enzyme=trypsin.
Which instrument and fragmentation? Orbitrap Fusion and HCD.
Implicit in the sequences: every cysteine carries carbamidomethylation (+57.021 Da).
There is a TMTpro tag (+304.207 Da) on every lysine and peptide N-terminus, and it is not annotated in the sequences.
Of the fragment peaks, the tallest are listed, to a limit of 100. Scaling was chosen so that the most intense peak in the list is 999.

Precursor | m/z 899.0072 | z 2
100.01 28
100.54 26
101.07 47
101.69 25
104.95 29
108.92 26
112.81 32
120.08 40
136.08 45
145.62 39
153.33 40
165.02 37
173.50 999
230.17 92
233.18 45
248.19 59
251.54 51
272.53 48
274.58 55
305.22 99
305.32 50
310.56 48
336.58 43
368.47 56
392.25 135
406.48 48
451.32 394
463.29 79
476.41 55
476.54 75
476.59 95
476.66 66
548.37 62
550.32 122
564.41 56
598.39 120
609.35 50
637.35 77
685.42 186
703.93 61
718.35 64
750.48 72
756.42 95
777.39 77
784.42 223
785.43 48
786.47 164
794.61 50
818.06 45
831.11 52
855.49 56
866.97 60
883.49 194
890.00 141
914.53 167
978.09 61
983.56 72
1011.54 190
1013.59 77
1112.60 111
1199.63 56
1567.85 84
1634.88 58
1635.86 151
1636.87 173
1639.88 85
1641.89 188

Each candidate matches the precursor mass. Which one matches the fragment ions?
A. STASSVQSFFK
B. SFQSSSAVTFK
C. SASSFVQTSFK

Option C, SASSFVQTSFK. Ion types: b and y; matched: 4 for A, 4 for B and 15 for C.

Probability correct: 0.99
Assignments: {"Imm-Q": 101.07, "Imm-F": 120.08, "whole tag": 305.22, "b1": 392.25, "y1": 451.32, "b2": 463.29, "b3": 550.32, "y2": 598.39, "b4": 637.35, "y3": 685.42, "a5": 756.42, "b5": 784.42, "y4": 786.47, "a6": 855.49, "b6": 883.49, "precursor-H2O²⁺": 890.00, "y5": 914.53, "a7": 983.56, "b7": 1011.54, "y6": 1013.59, "b8": 1112.60, "b9": 1199.63}